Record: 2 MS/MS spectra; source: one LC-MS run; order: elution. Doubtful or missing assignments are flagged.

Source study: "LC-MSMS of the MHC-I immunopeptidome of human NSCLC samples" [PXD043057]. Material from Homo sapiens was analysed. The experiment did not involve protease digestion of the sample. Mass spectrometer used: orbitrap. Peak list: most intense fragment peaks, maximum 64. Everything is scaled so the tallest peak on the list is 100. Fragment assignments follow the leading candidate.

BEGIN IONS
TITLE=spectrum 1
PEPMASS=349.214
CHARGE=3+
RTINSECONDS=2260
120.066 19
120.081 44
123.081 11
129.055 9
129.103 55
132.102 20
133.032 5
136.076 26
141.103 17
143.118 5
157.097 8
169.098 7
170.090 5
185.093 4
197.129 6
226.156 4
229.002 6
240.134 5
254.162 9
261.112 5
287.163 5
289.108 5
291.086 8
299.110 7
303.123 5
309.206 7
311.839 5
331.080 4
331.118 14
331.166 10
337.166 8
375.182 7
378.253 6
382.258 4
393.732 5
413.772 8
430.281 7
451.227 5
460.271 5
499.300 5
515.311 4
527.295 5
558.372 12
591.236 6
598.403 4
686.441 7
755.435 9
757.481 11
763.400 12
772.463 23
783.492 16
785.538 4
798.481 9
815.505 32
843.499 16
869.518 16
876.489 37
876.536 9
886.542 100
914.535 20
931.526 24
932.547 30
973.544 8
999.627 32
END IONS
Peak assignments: 886.542 -> a8 | 815.505 -> a7 | 772.463 -> b6 | 914.535 -> b8 | 132.102 -> y1 | 843.499 -> b7 | 558.372 -> y5 | 755.435 -> b6-NH3 | 430.281 -> y4 | 375.182 -> b3
Candidate: MRSLKRAAL (prob. 90%)
Molecular formula: C44H84N16O11S | Theoretical neutral mass: 1044.6226 Da | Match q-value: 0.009 | Protein: tRNA (guanine(37)-N(1))-methyltransferase (TRMT5, Q32P41) | Protein positions: 110-118

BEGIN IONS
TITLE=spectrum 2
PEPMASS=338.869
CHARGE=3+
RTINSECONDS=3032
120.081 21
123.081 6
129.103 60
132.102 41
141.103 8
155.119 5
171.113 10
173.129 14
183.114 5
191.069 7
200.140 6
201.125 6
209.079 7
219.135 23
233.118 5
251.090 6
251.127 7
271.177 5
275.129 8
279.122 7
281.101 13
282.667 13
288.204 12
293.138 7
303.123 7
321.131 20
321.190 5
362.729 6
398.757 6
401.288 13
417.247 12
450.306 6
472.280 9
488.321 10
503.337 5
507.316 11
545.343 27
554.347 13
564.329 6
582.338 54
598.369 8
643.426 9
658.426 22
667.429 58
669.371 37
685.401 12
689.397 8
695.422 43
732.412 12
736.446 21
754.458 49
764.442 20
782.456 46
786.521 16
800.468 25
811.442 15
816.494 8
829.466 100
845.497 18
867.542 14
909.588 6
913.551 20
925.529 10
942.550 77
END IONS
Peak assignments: -
Candidate: no confident match